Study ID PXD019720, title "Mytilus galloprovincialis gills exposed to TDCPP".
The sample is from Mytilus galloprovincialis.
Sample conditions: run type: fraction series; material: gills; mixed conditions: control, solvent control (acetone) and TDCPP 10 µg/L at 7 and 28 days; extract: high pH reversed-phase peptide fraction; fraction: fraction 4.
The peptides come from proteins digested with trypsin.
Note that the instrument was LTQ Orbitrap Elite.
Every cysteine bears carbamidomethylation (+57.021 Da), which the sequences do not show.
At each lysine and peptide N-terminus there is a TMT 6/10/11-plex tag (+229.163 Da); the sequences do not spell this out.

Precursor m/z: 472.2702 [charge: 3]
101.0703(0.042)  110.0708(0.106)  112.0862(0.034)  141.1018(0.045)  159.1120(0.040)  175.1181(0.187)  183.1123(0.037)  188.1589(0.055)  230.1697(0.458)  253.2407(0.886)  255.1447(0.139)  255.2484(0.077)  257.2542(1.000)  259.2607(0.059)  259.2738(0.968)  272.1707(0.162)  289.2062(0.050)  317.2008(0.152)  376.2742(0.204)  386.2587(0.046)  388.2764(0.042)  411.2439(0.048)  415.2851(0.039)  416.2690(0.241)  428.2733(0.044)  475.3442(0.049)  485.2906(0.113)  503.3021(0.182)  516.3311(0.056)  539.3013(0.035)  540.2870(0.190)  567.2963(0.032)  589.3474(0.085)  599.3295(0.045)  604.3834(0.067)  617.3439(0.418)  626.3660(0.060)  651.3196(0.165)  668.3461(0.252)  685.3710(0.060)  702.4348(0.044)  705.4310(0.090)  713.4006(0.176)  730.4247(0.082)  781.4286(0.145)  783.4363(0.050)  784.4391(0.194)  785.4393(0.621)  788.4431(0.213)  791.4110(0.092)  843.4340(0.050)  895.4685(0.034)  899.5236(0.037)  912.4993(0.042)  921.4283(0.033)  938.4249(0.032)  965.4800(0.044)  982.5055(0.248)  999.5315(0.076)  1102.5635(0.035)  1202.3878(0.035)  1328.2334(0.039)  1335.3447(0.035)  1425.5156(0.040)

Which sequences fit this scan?
* SVSNLQERPR | high, 99%

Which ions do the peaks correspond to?
imm(Q) = 101.0703, imm(R-NH3) = 112.0862, y1 = 175.1181, intact tag = 230.1697, y2-NH3 = 255.1447, y2 = 272.1707, a1 = 289.2062, b1 = 317.2008, a2 = 388.2764, y3-NH3 = 411.2439, b2 = 416.2690, y3 = 428.2733, b3-H2O = 485.2906, b3 = 503.3021, y4-H2O = 539.3013, y4-NH3 = 540.2870, a4 = 589.3474, b4-H2O = 599.3295, b4 = 617.3439, y5-NH3 = 668.3461, y5 = 685.3710, a5 = 702.4348, b5-NH3 = 713.4006, b5 = 730.4247, y6-NH3 = 781.4286, y7-NH3 = 895.4685, y7 = 912.4993, y8-NH3 = 982.5055, y8 = 999.5315